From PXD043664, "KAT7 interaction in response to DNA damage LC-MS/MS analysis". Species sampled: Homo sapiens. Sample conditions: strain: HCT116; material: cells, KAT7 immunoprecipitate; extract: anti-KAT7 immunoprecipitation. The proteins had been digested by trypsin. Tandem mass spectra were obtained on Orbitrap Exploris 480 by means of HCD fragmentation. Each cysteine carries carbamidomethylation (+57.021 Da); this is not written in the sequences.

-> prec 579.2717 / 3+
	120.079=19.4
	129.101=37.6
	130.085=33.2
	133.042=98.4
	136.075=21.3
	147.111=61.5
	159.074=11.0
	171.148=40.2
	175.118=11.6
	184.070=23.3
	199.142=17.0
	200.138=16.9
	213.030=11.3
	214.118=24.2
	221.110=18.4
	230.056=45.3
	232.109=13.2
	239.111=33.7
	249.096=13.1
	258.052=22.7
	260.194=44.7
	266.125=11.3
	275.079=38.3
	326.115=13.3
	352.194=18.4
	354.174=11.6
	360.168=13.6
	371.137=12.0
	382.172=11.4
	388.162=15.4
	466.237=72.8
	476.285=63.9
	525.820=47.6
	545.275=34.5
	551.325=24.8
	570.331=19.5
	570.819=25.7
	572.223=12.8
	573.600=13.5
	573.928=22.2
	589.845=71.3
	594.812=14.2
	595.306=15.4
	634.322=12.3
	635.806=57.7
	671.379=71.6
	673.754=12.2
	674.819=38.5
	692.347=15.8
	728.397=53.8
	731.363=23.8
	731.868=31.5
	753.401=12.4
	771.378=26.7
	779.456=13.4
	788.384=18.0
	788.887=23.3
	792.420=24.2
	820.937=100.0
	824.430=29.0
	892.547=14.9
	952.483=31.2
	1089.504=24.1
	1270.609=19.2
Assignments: 147.111 = y1 +K | 260.194 = y2 +L | 824.430 = y7 | 952.483 = y8 +Q | 545.275 = y9(2+) +H | 594.812 = y10(2+) +V | 674.819 = y11(2+) +C | 731.363 = y12(2+) +I | 788.384 = y13(2+) +N | 275.079 = b2 +CN | 388.162 = b3 +I | 572.223 = b9(2+) | 129.101 = y1-H2O | 130.085 = y1-NH3 | 258.052 = b2-NH3 | 371.137 = b3-NH3 | 673.754 = b11-NH3(2+) | 133.042 = a1 | 360.168 = a3 | 573.600 = precursor-NH3(3+) | 136.075 = immonium Y | 731.868 = y12(2+)+i | 788.887 = y13(2+)+i
Peptide call: CNICVHQACYGILK (99%)
Modifications: only the fixed ones; Mass error: -4.1 ppm; Share of listed intensity explained: 37%; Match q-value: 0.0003; Precursor neutral mass: 1734.793 Da; Stretches of unproven order: A8-C9, Y10-I12